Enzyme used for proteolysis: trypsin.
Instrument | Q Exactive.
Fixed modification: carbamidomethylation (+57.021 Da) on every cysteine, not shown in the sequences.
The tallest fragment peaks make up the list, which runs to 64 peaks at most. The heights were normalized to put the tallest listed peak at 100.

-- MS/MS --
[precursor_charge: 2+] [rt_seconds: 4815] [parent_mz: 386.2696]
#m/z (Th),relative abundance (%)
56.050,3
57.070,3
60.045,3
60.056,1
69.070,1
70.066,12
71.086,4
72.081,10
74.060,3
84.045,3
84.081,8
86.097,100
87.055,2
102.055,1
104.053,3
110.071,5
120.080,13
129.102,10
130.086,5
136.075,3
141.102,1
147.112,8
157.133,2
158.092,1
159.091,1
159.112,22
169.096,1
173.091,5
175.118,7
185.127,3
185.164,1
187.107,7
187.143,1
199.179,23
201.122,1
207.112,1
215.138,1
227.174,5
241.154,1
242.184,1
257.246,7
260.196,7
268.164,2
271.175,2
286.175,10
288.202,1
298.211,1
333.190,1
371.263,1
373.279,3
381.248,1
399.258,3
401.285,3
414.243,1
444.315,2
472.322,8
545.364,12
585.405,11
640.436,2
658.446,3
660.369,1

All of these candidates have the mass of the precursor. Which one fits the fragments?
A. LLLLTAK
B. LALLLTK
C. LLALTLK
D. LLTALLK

D, LLTALLK.

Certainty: probable
Also possible: IITALIK (outside chance)
Fragment assignments, assuming the first:
ion	m/z
T immonium	74.060
K-NH3 immonium	84.081
L/I immonium	86.097
y1-H2O	129.102
y1-NH3	130.086
y1	147.112
int. AL-CO	157.133
int. TA	173.091
int. AL	185.127
int. LT-CO	187.143
a2	199.179
int. LT	215.138
b2	227.174
y2-H2O	242.184
y2	260.196
int. LTA-H2O	268.164
int. LTA	286.175
int. ALL	298.211
a4	371.263
y3	373.279
b4-H2O	381.248
b4	399.258
y4	444.315
y5	545.364
y6-H2O	640.436
y6	658.446